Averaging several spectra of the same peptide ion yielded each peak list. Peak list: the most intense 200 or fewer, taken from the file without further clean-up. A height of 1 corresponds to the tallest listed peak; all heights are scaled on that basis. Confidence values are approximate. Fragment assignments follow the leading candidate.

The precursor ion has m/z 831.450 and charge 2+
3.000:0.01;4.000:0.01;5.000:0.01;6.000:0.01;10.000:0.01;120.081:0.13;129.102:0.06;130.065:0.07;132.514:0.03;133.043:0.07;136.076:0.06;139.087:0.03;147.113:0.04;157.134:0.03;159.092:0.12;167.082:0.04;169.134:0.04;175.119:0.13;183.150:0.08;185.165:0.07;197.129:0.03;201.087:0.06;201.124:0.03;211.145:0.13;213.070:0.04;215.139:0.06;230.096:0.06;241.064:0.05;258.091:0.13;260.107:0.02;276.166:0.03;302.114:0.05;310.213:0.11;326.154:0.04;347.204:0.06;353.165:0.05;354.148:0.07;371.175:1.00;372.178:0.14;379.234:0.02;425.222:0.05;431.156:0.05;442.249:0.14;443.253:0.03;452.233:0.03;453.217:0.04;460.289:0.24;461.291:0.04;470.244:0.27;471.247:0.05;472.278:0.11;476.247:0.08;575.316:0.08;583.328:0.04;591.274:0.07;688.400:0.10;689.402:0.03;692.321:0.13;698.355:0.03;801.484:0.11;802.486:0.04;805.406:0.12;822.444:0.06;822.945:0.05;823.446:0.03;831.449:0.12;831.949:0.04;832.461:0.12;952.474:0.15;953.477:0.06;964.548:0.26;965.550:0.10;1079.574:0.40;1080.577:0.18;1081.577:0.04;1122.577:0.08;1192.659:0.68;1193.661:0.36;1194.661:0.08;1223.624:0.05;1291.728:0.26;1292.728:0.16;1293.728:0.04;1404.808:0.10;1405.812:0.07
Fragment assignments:
133.043: a1
136.076: imm Y
175.119: y1
183.150: internal PL-CO
211.145: internal PL
230.096: a2
258.091: b2
276.166: y2
310.213: internal PLV
347.204: y3
353.165: b3-H2O
371.175: b3
372.178: b3+i
442.249: a4
443.253: a4+i
452.233: b4-H2O
460.289: y4
461.291: y4+i
470.244: b4
471.247: b4+i
575.316: y5
583.328: b5
688.400: y6
689.402: y6+i
698.355: b6
801.484: y7
802.486: y7+i
822.444: parent-H2O²⁺
822.945: parent-H2O²⁺+i
823.446: parent-H2O²⁺+2i
831.449: parent²⁺
831.949: parent²⁺+i
964.548: y8
965.550: y8+i
1079.574: y9
1080.577: y9+i
1081.577: y9+2i
1192.659: y10
1193.661: y10+i
1194.661: y10+2i
1291.728: y11
1292.728: y11+i
1293.728: y11+2i
1404.808: y12
1405.812: y12+i
Proposed peptide: C[Carbamidomethyl]PLVIDYLIDLATR (confidence 99%)
Modifications: carbamidomethylation on C1
Elemental formula: C75H124N18O22S
Cleavages seen: 12 of 13
From protein: Bifunctional protein PutA (putA, P09546)
Position in protein: 410-423
Residues whose order the peaks leave open: C1-P2

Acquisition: organism=Escherichia coli. The spectra were recorded with HCD fragmentation.